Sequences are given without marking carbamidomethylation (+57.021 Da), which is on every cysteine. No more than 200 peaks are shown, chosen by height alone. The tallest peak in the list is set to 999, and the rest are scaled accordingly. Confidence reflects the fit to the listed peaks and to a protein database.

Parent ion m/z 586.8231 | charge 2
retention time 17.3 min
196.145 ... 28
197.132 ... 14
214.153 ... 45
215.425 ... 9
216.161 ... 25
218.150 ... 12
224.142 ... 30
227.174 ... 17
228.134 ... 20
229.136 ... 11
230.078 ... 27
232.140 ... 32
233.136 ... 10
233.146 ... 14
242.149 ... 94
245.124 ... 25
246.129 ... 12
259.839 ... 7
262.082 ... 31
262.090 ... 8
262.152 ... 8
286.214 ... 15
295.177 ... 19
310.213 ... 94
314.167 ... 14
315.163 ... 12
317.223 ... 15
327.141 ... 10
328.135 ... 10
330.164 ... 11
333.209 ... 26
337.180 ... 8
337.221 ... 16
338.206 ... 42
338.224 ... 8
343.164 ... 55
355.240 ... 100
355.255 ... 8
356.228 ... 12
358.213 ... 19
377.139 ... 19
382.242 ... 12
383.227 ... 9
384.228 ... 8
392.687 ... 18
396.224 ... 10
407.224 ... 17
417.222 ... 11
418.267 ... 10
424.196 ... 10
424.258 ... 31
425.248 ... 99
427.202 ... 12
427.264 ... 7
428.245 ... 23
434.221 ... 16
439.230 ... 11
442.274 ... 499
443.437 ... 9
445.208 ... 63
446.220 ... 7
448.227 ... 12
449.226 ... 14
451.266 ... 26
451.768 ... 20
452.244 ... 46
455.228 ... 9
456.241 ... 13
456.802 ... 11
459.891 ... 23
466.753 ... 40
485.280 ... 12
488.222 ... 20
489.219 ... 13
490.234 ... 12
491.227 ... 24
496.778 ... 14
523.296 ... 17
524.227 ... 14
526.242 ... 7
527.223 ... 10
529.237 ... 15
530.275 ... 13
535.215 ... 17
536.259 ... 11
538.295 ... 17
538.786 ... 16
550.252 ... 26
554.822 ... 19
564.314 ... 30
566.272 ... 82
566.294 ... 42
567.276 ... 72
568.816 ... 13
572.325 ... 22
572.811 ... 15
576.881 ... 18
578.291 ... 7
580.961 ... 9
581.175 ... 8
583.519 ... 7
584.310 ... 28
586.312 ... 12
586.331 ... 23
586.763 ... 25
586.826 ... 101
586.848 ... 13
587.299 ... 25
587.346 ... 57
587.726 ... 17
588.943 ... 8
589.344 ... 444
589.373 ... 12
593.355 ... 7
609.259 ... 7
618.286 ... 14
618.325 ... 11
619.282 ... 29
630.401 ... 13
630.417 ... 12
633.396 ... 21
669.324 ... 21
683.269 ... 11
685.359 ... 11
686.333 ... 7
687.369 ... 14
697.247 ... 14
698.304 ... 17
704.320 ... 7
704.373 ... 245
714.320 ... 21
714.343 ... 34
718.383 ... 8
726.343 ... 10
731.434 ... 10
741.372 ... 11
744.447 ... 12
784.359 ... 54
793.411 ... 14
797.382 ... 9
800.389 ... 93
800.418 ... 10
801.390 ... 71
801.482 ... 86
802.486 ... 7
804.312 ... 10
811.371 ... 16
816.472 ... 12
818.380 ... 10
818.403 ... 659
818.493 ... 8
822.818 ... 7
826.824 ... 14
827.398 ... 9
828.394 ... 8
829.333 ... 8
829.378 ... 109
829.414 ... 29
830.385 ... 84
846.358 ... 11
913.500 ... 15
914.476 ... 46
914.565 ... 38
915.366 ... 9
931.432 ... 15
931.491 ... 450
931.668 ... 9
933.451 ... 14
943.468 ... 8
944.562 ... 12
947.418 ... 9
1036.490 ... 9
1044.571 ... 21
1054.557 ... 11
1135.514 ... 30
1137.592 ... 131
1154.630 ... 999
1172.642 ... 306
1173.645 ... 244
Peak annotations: [(232.140, "y2 +GR"), (442.274, "y4 +PL"), (589.344, "y5 +F"), (295.177, "y5^2+"), (704.373, "y6 +D"), (818.403, "y7 +N"), (931.491, "y8 +I"), (1044.571, "y9 +L"), (242.149, "b2 +QL"), (355.240, "b3 +I"), (584.310, "b5 +ND"), (425.248, "y4-NH3"), (572.325, "y5-NH3"), (800.389, "y7-H2O"), (913.500, "y8-H2O"), (914.476, "y8-NH3"), (224.142, "b2-H2O"), (337.221, "b3-H2O"), (338.206, "b3-NH3"), (451.266, "b4-H2O"), (452.244, "b4-NH3"), (566.294, "b5-H2O"), (714.343, "b6-NH3"), (214.153, "a2"), (586.826, "precursor^2+"), (1172.642, "precursor"), (227.174, "LI internal"), (228.134, "IN internal"), (230.078, "ND internal"), (358.213, "FPL internal"), (456.241, "LIND internal"), (338.224, "b3-H2O isotope"), (801.390, "y7-H2O isotope"), (1173.645, "precursor isotope")]
Call: QLINDFPLGR
Conf.: confident, 99%
Protein match: Alkyl hydroperoxide reductase/ Thiol specific antioxidant/ Mal allergen (Amuc_1321, B2UKM2); Location: 152-161; Measured neutral mass: 1171.632 Da; Specificity: one end was not made by the enzyme

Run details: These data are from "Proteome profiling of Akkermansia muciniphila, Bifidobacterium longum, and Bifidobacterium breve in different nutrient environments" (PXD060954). Biological source: Akkermansia muciniphila ATCC BAA-835. Digestion enzyme: trypsin. Measured on timsTOF Pro.